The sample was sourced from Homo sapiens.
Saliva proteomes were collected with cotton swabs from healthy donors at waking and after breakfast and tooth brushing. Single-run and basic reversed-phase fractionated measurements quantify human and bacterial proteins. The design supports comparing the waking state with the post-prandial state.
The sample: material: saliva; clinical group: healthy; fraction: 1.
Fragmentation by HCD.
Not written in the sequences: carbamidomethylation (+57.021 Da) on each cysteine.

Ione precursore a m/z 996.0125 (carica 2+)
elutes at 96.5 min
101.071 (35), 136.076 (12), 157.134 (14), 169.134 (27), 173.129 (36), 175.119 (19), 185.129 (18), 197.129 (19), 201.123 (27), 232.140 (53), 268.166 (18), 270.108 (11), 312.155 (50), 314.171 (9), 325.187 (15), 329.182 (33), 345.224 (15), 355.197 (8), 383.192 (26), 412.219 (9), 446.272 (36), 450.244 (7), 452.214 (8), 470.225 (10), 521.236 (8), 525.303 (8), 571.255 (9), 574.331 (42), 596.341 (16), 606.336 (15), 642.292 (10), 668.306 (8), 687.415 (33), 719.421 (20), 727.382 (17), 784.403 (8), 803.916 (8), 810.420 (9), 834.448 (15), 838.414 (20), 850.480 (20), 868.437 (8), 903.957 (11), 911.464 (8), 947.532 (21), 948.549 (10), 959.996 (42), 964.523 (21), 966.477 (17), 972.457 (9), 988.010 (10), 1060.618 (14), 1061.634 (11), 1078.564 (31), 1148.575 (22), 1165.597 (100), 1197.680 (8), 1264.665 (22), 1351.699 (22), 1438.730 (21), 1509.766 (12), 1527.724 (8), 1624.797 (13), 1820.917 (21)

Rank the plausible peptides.
#1 GLPVDASSVSNNYIQTLGR, probability 99%

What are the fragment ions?
- y10, 1165.597
- y2, 232.140
- int(PVD), 312.155
- y5, 574.331
- y4, 446.272
- immonium Q, 101.071
- y6, 687.415
- y9, 1078.564
- int(PV-CO), 169.134
- int(PVDA), 383.192
- y10-NH3, 1148.575
- y12, 1351.699
- y11, 1264.665
- y13, 1438.730
- y8, 964.523
- y17, 1820.917
- y7, 850.480
- int(PV), 197.129
- y1, 175.119
- b3, 268.166
- y3, 345.224
- y15, 1624.797
- immonium Y, 136.076
- y14, 1509.766
- int(PVDAS), 470.225

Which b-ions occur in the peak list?
b3.

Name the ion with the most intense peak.
The annotation at m/z 1165.597 is y10, which stands for the last 10 residues (SNNYIQTLGR), charge 1+.